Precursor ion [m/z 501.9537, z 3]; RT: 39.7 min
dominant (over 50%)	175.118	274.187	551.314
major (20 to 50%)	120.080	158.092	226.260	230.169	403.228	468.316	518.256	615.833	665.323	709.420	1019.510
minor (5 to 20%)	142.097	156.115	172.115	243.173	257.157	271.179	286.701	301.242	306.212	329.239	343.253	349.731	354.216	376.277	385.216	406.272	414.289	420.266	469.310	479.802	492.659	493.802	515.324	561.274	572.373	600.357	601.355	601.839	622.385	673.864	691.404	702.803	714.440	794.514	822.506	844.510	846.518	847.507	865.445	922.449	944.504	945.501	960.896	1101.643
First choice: (+229.16)-VRPGSLFDEVR, probability 0.99
Formula: C64[13C]4H111N18[15N]O19
Error: -1.0 ppm
Share of listed intensity explained: 66%
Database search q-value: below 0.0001
Protein match: NK-tumor recognition protein (NKTR, P30414)
Location: 1272-1282
Taxon: Homo sapiens
Order not fixed by the main ion series: P3-G4, S5-L6
Peak identities:
  175.118 y1+
  274.187 y2+
  403.228 y3+
  518.256 y4+
  665.323 y5+
  865.445 y7+
  1019.510 y9+
  329.239 b1+
  243.173 b2++
  420.266 b6++
  493.802 b7++
  551.314 b8++
  615.833 b9++
  158.092 y1-NH3+
  257.157 y2-NH3+
  385.216 y3-H2O+
  468.316 b2-NH3+
  622.385 b4-NH3+
  709.420 b5-NH3+
  822.506 b6-NH3+
  301.242 a1+
  120.080 imm F
  230.169 cleaved tag

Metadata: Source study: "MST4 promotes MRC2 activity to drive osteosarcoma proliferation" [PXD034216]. Species sampled: Homo sapiens. Protease used: trypsin. Which instrument and fragmentation? Orbitrap Fusion and HCD.